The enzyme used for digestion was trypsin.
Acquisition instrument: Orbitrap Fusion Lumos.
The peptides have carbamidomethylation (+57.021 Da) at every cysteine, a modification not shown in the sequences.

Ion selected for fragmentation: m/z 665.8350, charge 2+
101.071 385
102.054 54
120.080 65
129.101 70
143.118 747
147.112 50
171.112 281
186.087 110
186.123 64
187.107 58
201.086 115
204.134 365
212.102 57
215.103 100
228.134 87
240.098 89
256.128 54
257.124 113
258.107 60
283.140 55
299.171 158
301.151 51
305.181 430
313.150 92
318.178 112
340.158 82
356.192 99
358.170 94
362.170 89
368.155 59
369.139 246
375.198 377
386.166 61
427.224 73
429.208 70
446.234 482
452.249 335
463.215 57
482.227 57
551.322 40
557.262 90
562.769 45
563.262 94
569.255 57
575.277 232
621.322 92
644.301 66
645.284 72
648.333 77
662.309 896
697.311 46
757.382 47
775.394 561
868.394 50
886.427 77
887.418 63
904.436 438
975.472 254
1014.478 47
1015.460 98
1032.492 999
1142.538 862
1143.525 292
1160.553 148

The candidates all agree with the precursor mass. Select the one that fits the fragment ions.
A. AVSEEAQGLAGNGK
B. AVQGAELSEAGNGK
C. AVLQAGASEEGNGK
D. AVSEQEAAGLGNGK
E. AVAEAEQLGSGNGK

The answer is B, AVQGAELSEAGNGK. Matches among the b and y ions: 7 for A, 15 for B, 6 for C, 7 for D and 6 for E.

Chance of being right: 99%
What each peak is: imm. Q (101.071), imm. E (102.054), y1-H2O (129.101), a2 (143.118), y1 (147.112), b2 (171.112), int(QG) (186.087), y2-H2O (186.123), y2-NH3 (187.107), int(AE) (201.086), y2 (204.134), int(VQ) (228.134), int(GAE-H2O) (240.098), int(QGA) (257.124), int(GAE) (258.107), b3 (299.171), y3-NH3 (301.151), y3 (318.178), b4 (356.192), y4-NH3 (358.170), y4 (375.198), int(QGAE) (386.166), y5-NH3 (429.208), y5 (446.234), y6-H2O (557.262), y6 (575.277), y7-H2O (644.301), y7-NH3 (645.284), y7 (662.309), y8-H2O (757.382), y8 (775.394), b9-NH3 (868.394), y9-H2O (886.427), y9 (904.436), y10 (975.472), y11-H2O (1014.478), y11-NH3 (1015.460), y11 (1032.492), y12-H2O (1142.538), y12-NH3 (1143.525), y12 (1160.553)